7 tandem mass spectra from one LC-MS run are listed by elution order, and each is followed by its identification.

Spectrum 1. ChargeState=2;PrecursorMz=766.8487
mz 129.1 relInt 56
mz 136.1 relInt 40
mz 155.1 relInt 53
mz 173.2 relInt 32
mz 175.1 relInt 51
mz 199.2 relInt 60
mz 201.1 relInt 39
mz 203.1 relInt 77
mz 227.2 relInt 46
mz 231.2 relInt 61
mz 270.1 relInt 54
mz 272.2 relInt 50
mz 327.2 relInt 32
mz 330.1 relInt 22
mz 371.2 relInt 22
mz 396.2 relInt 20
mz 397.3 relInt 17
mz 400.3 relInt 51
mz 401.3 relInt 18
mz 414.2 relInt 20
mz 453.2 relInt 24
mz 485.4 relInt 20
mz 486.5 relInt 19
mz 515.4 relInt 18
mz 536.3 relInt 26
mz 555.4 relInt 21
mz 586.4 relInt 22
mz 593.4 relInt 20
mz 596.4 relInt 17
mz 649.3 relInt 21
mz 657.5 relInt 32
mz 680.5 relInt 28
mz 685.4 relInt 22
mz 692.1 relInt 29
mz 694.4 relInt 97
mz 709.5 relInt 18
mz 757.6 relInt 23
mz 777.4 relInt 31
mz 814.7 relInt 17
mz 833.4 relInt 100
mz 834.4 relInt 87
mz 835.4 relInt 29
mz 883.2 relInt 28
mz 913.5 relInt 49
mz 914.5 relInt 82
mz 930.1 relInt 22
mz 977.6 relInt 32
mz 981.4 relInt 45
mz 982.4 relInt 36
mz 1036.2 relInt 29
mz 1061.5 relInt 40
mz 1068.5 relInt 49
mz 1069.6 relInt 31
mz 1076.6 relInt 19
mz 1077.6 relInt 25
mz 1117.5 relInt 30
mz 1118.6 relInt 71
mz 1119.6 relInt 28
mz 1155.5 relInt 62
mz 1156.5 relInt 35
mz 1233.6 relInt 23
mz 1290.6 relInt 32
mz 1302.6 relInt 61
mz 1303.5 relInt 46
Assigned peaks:
* 175.1 = y1
* 203.1 = a2
* 231.2 = b2
* 536.3 = y4
* 649.3 = y5
* 777.4 = y6
* 834.4 = y7
* 835.4 = y7 iso1
* 981.4 = y8
* 982.4 = y8 iso1
* 1068.5 = y9
* 1069.6 = y9 iso1
* 1155.5 = y10
* 1156.5 = y10 iso1
* 1302.6 = y11
* 1303.5 = y11 iso1
Candidate peptides:
* VMFSSFGQIEECR (prob. 0.90)

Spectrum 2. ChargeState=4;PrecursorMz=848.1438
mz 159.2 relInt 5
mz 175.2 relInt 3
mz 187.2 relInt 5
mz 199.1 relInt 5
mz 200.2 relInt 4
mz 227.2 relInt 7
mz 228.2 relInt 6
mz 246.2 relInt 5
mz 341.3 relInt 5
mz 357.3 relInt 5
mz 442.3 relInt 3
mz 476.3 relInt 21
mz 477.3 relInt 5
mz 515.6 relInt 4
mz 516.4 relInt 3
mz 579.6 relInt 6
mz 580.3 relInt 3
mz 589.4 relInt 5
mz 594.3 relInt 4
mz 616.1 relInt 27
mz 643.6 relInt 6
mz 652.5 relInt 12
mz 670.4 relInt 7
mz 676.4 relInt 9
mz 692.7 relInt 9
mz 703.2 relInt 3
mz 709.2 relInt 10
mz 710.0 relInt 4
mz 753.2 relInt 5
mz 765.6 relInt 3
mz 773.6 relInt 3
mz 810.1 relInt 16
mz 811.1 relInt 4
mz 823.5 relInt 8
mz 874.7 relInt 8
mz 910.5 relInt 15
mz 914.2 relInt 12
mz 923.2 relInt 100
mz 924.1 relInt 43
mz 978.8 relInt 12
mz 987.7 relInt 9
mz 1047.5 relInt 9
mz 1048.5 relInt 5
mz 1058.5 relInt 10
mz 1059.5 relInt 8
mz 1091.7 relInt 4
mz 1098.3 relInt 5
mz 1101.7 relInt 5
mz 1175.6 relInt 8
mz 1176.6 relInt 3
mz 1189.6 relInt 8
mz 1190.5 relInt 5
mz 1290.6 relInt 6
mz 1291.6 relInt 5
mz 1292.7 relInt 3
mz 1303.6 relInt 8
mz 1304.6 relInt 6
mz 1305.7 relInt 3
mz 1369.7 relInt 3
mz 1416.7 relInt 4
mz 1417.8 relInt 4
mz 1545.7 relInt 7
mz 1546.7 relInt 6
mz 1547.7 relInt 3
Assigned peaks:
* 159.2 = a2
* 175.2 = y1
* 187.2 = b2
* 476.3 = y4
* 477.3 = y4 iso1
* 589.4 = y5
* 616.1 = y16 3+
* 652.5 = b11 2+
* 676.4 = y6
* 709.2 = b12 2+
* 810.1 = y14 2+
* 823.5 = y7
* 874.7 = y15 2+
* 910.5 = y8
* 914.2 = y16-H2O 2+
* 923.2 = y16 2+
* 978.8 = y17-H2O 2+
* 987.7 = y17 2+
* 1047.5 = y9
* 1048.5 = y9 iso1
* 1058.5 = b9
* 1059.5 = b9 iso1
* 1175.6 = y10
* 1176.6 = y10 iso1
* 1189.6 = b10
* 1190.5 = b10 iso1
* 1290.6 = y11
* 1291.6 = y11 iso1
* 1303.6 = b11
* 1304.6 = b11 iso1
* 1416.7 = b12
* 1417.8 = b12 iso1
* 1545.7 = b13
* 1546.7 = b13 iso1
Candidate peptides:
* VSNTQYHEVMNLEPENTLDQHSFSLPTCR (prob. 0.90)

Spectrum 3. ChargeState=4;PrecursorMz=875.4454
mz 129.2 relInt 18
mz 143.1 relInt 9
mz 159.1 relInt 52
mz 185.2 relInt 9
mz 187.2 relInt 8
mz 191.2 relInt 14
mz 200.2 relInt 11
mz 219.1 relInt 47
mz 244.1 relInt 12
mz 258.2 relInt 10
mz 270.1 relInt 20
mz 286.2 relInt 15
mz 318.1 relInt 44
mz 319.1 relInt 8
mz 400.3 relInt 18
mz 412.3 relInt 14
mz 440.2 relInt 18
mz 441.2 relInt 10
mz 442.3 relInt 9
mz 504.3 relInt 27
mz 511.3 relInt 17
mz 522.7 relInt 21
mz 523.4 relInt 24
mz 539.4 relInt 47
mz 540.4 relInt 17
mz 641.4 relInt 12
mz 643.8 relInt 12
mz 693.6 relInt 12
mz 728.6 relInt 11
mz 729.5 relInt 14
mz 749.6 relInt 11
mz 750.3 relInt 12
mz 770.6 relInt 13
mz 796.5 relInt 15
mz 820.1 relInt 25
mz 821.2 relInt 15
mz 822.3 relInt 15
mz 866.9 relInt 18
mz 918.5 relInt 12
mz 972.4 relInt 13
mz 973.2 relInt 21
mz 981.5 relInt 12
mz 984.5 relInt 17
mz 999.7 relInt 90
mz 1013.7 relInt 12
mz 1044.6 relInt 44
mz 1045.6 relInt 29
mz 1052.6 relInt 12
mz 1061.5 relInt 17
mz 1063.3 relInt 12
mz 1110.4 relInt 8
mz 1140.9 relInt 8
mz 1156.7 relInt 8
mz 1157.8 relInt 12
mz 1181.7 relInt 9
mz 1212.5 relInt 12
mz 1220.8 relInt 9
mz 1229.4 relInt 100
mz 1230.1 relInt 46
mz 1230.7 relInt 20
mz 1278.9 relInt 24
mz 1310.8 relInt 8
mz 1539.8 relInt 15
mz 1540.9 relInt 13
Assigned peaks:
* 129.2 = y1-H2O
* 159.1 = immonium W
* 191.2 = a2
* 219.1 = b2
* 258.2 = y4 2+
* 286.2 = y2-NH3
* 318.1 = b3
* 504.3 = b4
* 770.6 = y14 2+
* 820.1 = y23 3+
* 972.4 = y18 2+
* 999.7 = y29 3+
* 1044.6 = y9
* 1045.6 = y9 iso1
* 1061.5 = y30 3+
* 1157.8 = y10
* 1229.4 = y23 2+
* 1278.9 = y24 2+
* 1539.8 = y14
* 1540.9 = y14 iso1
Candidate peptides:
* SMVWPGDGLVPDTAEPHVAPSPTLPSTEDVIRK (prob. 0.90)

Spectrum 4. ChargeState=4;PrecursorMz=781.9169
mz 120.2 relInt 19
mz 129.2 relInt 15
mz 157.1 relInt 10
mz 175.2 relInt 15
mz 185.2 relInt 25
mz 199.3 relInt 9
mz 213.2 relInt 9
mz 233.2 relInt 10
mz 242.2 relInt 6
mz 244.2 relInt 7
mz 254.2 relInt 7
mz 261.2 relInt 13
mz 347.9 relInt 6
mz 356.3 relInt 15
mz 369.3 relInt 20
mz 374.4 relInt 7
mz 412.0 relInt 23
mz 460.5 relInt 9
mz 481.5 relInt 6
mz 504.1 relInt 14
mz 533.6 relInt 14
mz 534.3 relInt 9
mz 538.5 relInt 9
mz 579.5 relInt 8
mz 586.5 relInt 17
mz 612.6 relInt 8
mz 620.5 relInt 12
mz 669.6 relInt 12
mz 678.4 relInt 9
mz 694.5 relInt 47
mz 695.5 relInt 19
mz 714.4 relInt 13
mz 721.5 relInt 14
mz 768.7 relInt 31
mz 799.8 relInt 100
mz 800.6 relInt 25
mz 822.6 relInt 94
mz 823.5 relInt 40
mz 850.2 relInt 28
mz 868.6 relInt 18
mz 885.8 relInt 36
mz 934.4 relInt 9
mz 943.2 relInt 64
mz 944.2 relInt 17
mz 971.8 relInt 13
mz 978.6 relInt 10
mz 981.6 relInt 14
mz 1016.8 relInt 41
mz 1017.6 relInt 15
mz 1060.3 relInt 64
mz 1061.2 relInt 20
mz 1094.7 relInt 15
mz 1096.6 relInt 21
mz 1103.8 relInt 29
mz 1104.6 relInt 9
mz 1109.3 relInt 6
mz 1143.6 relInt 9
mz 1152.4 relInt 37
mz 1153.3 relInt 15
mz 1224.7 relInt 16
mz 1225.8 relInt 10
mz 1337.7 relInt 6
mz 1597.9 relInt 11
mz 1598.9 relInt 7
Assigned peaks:
* 120.2 = immonium F
* 157.1 = y1-H2O
* 175.2 = y1
* 185.2 = a2 or b3 2+
* 213.2 = b2
* 347.9 = b6 2+
* 369.3 = b3
* 412.0 = b7 2+
* 460.5 = b8 2+
* 504.1 = b9 2+
* 533.6 = y13 3+
* 579.5 = b5
* 620.5 = y5
* 669.6 = y11 2+ or b12-H2O 2+
* 678.4 = b12 2+ or y17 3+
* 694.5 = b6
* 695.5 = b6 iso1
* 721.5 = y6
* 768.7 = y20 3+
* 799.8 = y13 2+
* 822.6 = b7
* 823.5 = b7 iso1
* 850.2 = y14 2+
* 868.6 = y7
* 885.8 = y15 2+
* 943.2 = y16 2+
* 971.8 = y25 3+
* 981.6 = y8
* 1016.8 = y17 2+
* 1060.3 = y18 2+
* 1094.7 = y19-H2O 2+
* 1096.6 = y9
* 1103.8 = y19 2+
* 1152.4 = y20 2+
* 1224.7 = y10
* 1225.8 = y10 iso1
* 1597.9 = y13
* 1598.9 = y13 iso1
Candidate peptides:
* VIRPLDQPSSFDATPYIKDLFTCTIKR (prob. 0.90)

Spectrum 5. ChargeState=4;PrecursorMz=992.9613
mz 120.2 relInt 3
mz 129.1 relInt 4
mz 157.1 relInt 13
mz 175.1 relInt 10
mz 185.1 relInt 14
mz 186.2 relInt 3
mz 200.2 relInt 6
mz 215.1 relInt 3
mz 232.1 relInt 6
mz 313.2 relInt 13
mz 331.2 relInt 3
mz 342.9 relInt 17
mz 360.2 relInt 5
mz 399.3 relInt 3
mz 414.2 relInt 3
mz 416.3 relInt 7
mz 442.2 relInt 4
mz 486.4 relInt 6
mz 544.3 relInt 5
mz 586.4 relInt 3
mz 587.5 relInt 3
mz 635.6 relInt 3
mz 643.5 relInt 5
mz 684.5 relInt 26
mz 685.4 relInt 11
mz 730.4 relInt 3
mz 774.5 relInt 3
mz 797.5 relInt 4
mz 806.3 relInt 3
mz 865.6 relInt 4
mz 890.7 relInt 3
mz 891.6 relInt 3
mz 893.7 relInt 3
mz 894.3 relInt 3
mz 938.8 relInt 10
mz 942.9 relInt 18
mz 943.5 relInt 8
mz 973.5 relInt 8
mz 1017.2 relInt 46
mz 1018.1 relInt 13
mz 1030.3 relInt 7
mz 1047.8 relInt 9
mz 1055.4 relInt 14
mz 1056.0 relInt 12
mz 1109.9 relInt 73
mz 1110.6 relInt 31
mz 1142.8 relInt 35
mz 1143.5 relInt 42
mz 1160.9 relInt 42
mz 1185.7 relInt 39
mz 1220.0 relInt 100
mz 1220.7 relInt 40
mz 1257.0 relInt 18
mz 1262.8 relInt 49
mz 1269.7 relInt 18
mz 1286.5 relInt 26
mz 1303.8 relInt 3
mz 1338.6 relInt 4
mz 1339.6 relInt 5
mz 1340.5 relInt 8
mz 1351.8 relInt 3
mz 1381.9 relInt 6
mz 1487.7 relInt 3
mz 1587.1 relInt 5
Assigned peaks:
* 120.2 = immonium F
* 175.1 = y1
* 185.1 = b2
* 313.2 = b3
* 342.9 = y6 2+
* 416.3 = b4
* 486.4 = y4
* 544.3 = b5
* 635.6 = y11 2+
* 643.5 = b6
* 684.5 = y6
* 685.4 = y6 iso1
* 797.5 = y7
* 806.3 = b7
* 938.8 = y16 2+ or b16 2+
* 1017.2 = y26 3+
* 1047.8 = y18 2+ or b18 2+
* 1055.4 = y27 3+
* 1109.9 = y28 3+
* 1142.8 = y29 3+
* 1185.7 = y30 3+
* 1220.0 = y31 3+
* 1269.7 = y11
Candidate peptides:
* LAQCQVYDMRPETDPQSMFGMRDPPMFIPTPVDR (prob. 0.90)

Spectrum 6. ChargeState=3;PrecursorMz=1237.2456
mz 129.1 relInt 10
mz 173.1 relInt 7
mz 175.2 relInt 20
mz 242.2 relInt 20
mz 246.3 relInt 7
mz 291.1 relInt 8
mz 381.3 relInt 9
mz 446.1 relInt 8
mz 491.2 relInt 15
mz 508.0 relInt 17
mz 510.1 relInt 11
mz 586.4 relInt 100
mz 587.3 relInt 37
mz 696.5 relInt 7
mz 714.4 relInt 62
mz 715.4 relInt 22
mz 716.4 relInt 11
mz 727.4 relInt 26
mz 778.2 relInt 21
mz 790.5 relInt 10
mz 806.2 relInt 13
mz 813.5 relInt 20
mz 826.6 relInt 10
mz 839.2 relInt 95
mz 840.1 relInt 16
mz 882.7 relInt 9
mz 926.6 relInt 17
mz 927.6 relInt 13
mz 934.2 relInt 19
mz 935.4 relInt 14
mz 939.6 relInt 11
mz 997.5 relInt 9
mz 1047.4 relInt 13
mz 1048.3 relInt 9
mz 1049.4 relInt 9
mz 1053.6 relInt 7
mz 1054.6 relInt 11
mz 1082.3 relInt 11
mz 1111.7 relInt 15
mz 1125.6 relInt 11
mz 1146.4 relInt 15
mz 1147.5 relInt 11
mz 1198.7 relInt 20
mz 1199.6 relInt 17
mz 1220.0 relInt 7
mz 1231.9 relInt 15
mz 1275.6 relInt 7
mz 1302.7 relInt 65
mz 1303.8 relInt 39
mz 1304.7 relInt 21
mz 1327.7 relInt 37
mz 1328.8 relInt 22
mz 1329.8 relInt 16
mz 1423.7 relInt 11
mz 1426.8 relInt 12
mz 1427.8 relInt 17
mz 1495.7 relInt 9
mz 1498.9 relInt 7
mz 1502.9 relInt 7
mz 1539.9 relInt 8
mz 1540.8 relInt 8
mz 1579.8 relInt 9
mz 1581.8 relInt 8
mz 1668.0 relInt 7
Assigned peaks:
* 129.1 = y1-H2O
* 242.2 = b2
* 246.3 = y5 2+
* 291.1 = y3
* 491.2 = y5
* 727.4 = y7
* 790.5 = y15 2+
* 806.2 = y23 3+
* 826.6 = y8
* 839.2 = y16 2+
* 882.7 = y17 2+
* 939.6 = y9
* 1198.7 = b21-H2O 2+
* 1423.7 = b11
* 1579.8 = y15
* 1581.8 = b13
Candidate peptides:
* (+42.01)-AQFDTEYQRLEASYSDSPPGEEDLLVHVAEGSK (prob. 0.90)

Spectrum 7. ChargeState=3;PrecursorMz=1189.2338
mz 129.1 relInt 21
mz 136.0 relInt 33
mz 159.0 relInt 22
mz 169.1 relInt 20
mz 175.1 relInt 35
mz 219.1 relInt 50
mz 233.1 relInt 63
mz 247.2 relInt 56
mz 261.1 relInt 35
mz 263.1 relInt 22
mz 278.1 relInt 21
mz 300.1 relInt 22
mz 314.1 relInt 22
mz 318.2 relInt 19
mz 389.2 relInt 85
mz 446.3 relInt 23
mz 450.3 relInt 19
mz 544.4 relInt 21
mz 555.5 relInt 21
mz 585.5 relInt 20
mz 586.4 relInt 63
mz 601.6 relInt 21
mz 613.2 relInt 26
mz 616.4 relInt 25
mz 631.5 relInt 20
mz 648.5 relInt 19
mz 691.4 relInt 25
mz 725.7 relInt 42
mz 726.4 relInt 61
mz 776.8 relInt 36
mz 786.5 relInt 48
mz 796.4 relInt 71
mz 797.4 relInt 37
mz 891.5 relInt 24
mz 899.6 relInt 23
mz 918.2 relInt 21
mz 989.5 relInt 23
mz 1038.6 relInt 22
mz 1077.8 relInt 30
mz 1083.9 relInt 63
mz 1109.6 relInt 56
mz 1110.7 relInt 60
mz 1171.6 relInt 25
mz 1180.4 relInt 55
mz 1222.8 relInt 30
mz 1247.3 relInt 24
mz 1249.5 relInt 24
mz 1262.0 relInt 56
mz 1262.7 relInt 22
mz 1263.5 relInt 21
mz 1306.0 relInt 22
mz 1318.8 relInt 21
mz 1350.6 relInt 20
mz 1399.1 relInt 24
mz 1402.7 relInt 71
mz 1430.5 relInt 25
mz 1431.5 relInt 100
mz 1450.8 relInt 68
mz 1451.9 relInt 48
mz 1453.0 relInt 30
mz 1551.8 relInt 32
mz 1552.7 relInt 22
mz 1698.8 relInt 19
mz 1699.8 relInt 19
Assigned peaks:
* 136.0 = immonium Y
* 159.0 = immonium W
* 175.1 = y1
* 219.1 = a2
* 247.2 = b2
* 300.1 = b3-H2O
* 318.2 = b3
* 555.5 = y9 2+
* 616.4 = y5
* 786.5 = y7
* 899.6 = y15 2+
* 1083.9 = y28 3+
* 1109.6 = y9
* 1180.4 = y20 2+
* 1262.0 = y21 2+
* 1430.5 = y25 2+
* 1450.8 = y12
* 1451.9 = y12 iso1
* 1551.8 = y13
* 1552.7 = y13 iso1
* 1698.8 = y14
* 1699.8 = y14 iso1
Candidate peptides:
* DMAPYQGPALYVYNNAVFTPEDWHGIQEIAR (prob. 0.90)

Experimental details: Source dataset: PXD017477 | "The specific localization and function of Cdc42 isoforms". The sample was sourced from Homo sapiens. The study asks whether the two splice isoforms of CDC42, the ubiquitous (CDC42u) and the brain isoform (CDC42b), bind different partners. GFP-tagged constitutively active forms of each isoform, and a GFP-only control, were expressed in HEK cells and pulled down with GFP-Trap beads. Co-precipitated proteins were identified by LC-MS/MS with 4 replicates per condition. The sample: strain: HEK; material: cell lysate; extract: GFP-Trap immunoprecipitation, on-bead trypsin/LysC digest; time: 2 days after transfection. Protein digestion was performed with trypsin. Fragmentation was carried out by HCD, with Orbitrap Fusion as the instrument. Low-resolution MS/MS; allow 0.5 m/z on fragment masses.